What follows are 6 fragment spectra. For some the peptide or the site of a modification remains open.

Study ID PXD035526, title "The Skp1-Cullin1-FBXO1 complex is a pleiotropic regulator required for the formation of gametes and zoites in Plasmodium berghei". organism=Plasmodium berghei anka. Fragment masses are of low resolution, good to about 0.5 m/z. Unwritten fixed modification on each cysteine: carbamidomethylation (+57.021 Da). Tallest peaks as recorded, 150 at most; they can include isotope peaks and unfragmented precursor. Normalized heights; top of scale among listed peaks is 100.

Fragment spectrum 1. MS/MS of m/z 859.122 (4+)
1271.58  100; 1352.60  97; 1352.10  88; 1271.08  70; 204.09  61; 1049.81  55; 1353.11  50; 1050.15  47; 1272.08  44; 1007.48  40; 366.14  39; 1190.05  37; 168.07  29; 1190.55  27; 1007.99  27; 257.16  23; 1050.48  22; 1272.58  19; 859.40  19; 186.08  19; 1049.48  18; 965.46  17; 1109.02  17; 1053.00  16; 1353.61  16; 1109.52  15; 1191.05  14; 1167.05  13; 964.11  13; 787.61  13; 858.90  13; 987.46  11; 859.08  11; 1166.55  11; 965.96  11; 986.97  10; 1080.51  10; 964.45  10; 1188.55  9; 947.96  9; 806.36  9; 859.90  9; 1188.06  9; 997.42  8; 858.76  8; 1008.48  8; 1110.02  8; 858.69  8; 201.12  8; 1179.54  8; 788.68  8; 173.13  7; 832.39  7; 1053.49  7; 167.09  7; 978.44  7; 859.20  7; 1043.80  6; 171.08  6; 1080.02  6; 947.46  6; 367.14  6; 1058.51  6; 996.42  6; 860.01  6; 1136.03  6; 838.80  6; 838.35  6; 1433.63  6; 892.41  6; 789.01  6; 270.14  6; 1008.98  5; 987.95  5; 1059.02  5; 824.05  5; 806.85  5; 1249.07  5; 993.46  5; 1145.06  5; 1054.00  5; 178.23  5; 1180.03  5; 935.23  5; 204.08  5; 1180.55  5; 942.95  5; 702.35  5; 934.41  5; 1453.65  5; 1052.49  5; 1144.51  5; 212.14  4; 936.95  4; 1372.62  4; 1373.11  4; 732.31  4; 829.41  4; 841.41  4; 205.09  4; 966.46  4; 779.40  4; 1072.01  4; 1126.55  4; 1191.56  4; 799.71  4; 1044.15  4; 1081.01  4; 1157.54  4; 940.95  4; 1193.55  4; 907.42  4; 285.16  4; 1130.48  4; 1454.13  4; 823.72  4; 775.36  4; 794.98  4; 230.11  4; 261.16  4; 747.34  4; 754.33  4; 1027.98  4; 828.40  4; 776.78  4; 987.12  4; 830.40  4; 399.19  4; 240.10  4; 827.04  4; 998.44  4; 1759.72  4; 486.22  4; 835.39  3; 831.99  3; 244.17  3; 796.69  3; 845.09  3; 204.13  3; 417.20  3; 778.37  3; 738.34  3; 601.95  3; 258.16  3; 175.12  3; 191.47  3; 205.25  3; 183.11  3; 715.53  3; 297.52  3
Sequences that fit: unidentified

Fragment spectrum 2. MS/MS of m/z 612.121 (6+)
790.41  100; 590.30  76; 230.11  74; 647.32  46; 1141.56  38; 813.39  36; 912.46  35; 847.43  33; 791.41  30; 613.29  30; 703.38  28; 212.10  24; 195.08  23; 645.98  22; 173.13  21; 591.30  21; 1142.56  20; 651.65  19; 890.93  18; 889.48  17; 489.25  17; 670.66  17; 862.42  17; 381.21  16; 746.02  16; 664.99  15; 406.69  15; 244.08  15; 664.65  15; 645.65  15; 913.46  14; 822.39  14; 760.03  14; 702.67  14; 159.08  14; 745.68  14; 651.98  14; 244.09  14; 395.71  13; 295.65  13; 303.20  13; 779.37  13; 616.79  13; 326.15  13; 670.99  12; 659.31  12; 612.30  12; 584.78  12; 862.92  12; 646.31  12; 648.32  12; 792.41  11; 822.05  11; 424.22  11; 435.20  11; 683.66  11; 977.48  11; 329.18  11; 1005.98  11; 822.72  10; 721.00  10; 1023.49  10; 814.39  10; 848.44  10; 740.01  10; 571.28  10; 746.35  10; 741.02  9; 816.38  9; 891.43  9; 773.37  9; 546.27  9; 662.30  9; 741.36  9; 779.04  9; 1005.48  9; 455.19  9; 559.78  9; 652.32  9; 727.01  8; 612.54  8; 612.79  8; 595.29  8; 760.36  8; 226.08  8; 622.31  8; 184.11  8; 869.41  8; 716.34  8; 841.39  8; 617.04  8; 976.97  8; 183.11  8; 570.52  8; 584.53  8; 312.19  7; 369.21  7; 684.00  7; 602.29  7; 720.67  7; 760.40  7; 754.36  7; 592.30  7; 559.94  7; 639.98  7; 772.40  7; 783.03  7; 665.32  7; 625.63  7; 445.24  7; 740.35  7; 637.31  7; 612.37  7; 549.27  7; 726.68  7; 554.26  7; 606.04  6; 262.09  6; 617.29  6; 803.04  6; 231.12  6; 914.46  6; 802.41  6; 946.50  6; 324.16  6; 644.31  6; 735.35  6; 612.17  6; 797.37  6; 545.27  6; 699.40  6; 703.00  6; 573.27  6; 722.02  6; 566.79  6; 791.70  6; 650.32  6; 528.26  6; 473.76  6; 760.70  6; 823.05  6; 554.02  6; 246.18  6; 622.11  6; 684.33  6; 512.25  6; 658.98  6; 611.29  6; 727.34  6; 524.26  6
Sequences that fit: no reliable match

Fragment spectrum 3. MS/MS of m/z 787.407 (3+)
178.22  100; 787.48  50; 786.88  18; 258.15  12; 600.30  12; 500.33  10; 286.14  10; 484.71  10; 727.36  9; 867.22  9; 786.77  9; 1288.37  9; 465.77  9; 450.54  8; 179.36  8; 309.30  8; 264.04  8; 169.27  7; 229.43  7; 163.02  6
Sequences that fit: not identified

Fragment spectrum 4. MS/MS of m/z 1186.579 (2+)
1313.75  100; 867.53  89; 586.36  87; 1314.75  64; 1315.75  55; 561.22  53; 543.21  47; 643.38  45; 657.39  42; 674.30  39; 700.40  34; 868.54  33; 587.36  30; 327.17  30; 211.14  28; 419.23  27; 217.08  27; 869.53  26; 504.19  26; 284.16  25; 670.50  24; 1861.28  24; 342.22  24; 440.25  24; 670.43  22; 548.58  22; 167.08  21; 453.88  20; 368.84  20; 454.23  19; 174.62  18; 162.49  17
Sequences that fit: unknown

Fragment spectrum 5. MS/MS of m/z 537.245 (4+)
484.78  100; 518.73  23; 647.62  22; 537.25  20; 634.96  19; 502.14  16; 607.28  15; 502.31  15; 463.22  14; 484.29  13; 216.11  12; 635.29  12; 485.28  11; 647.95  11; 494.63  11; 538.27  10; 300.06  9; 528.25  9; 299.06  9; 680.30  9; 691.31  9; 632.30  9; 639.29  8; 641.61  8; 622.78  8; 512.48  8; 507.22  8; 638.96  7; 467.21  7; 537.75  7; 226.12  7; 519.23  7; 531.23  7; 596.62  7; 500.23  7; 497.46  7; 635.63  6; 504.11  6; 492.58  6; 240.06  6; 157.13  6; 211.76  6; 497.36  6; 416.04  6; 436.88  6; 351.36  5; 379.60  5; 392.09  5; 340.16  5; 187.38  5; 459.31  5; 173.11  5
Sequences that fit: unknown

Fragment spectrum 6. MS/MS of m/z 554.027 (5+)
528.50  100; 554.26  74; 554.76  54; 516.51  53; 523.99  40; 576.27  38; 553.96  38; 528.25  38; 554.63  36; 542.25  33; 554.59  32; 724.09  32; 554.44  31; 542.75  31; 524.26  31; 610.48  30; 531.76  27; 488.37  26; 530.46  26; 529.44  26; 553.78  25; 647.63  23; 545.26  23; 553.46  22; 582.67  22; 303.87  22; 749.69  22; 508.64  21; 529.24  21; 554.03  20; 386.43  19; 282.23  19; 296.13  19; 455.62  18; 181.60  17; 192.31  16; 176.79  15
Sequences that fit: no confident match